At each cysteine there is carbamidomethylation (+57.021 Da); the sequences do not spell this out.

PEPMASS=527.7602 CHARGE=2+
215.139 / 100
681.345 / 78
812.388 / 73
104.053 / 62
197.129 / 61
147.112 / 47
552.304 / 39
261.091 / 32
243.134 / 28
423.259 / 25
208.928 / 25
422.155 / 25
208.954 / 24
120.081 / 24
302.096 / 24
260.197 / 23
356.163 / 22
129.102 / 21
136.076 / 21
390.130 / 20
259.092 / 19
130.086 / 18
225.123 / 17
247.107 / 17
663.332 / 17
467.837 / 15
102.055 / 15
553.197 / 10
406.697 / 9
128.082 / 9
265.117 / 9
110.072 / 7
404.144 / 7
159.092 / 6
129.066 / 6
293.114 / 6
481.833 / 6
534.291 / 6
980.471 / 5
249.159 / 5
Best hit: ELMEEYIK (confidence 99%)
Molecular formula: C47H75N9O16S
Explained intensity: 76%
Order not fixed by the main ion series: E1-L2
Marked peaks:
215.139 / 100 "a2"
681.345 / 78 "y5"
812.388 / 73 "y6"
104.053 / 62 "M immonium"
197.129 / 61 "n/a"
147.112 / 47 "y1"
552.304 / 39 "y4"
261.091 / 32 "ME internal"
243.134 / 28 "b2"
423.259 / 25 "y3"
208.928 / 25 "n/a"
422.155 / 25 "EEY internal"
208.954 / 24 "n/a"
120.081 / 24 "n/a"
302.096 / 24 "n/a"
260.197 / 23 "y2"
356.163 / 22 "b3-H2O"
129.102 / 21 "y1-H2O"
136.076 / 21 "Y immonium"
390.130 / 20 "MEE internal"
259.092 / 19 "EE internal"
130.086 / 18 "y1-NH3"
225.123 / 17 "b2-H2O"
247.107 / 17 "n/a"
663.332 / 17 "y5-H2O"
467.837 / 15 "n/a"
102.055 / 15 "a1"
553.197 / 10 "MEEY internal"
406.697 / 9 "y6^2"
128.082 / 9 "n/a"
265.117 / 9 "EY-CO internal"
110.072 / 7 "n/a"
404.144 / 7 "EEY-H2O internal"
159.092 / 6 "n/a"
129.066 / 6 "n/a"
293.114 / 6 "EY internal"
481.833 / 6 "n/a"
534.291 / 6 "y4-H2O"
980.471 / 5 "n/a"
249.159 / 5 "n/a"

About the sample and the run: Material from Arabidopsis thaliana was analysed. Tissues homogenized, trypsin digested; full proteome fractionated by hydrophilic strong anion exchange (24 fractions), phosphopeptides IMAC-enriched and basic RP fractionated; native SEC (Superose 6, 80 fractions); DDA on Q Exactive HF. Sample details: strain: Columbia-0; genotype: wild type. The protease here was trypsin. Data were collected with HCD fragmentation on Q Exactive HF.